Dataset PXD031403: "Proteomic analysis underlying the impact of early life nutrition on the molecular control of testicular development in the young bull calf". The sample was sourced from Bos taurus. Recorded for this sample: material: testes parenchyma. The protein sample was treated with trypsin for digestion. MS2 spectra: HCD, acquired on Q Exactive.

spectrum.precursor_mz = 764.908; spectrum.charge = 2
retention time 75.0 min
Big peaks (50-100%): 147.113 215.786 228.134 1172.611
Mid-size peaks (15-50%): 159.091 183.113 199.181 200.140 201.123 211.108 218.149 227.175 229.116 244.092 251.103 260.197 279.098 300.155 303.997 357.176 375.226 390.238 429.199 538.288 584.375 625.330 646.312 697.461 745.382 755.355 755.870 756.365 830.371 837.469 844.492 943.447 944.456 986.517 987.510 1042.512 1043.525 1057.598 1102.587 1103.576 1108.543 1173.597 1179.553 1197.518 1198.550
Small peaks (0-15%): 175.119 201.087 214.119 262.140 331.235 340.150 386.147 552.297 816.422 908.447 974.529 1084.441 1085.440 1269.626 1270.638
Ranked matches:
* LNEDGGVM(ox)LPQVLK, very strong, 99%
Modifications: oxidation on M8
Formula: C66H113N17O22S
Calculated monoisotopic mass: 1527.7967 Da
Share of listed intensity explained: 30%
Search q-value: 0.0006
From protein: DNA mismatch repair protein (MSH6, A0AAA9SZP1)
Protein positions: 664-677
Species: Bos taurus
Precursor neutral mass: 1527.801 Da
Peak identities: 147.113 y(1); 260.197 y(2); 584.375 y(5); 697.461 y(6); 844.492 y(7); 1057.598 y(10); 1172.611 y(11); 228.134 b(2); 357.176 b(3); 1269.626 b(12); 211.108 b(2)-17; 340.150 b(3)-17; 200.140 a(2); 214.119 internal GGV; 1270.638 b(12) isotope
Likely also present: C(cam)PQVVISFYEER, charge 2, m/z 763.87; its peaks: 175.119 y(1); 386.147 b(3); 830.371 y(6); 943.447 y(7); 1042.512 y(8)